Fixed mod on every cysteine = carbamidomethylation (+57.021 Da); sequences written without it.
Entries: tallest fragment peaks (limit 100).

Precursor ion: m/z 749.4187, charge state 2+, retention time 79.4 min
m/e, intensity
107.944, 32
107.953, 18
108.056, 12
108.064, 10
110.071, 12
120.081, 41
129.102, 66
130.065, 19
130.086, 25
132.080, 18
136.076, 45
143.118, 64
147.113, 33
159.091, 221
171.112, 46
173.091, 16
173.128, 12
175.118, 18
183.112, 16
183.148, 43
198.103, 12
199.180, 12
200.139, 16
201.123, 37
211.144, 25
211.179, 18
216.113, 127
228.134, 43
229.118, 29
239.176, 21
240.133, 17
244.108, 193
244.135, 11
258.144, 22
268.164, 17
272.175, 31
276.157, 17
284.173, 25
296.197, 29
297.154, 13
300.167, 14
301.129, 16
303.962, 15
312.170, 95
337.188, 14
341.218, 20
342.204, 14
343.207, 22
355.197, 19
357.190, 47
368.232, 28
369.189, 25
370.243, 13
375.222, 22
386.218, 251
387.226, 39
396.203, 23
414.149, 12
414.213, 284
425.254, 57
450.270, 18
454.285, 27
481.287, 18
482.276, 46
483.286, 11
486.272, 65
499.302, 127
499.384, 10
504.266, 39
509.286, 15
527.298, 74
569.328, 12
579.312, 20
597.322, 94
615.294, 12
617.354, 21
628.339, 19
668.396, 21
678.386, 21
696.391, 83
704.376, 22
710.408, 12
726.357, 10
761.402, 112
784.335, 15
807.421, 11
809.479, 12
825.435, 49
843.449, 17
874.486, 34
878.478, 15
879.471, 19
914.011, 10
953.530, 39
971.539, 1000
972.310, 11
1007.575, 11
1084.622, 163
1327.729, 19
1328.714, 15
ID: GIGWIPIGSLEVEK (firm, 99%)
Mods: none | Chemical formula: C70H112N16O20 | Theoretical neutral mass: 1496.8239 Da | Error: -0.7 ppm | Intensity explained: 73% | Cleavages seen: 12 of 13 | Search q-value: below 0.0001 | Precursor neutral mass: 1496.823 Da | Order taken from the database: G1-I2
Peaks accounted for: 129.10 y1-H2O; 130.09 y1-NH3; 143.12 a2; 147.11 y1; 159.09 imm(W); 171.11 b2; 173.13 internal SL-CO; 183.11 internal SL-H2O; 183.15 internal IP-CO; 200.14 a3; 201.12 internal SL; 211.14 internal IP; 216.11 internal GW-CO; 228.13 b3; 229.12 internal EV; 244.11 internal GW; 258.14 y2-H2O; 268.16 internal PIG; 276.16 y2; 342.20 internal LEV; 355.20 internal PIGS; 357.19 internal IGW; 375.22 y3; 386.22 a4; 396.20 b4-H2O; 414.21 b4; 486.27 y9²⁺; 499.30 a5; 504.27 y4; 509.29 b5-H2O; 527.30 b5; 597.32 internal PIGSLE; 617.35 y5; 704.38 y6; 761.40 y7; 874.49 y8; 953.53 y9-H2O; 971.54 y9; 1084.62 y10; 1327.73 y12

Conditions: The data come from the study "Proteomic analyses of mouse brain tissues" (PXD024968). Sample species: Mus musculus. Digest: trypsin. Spectra were acquired by HCD fragmentation; the instrument was Q Exactive HF.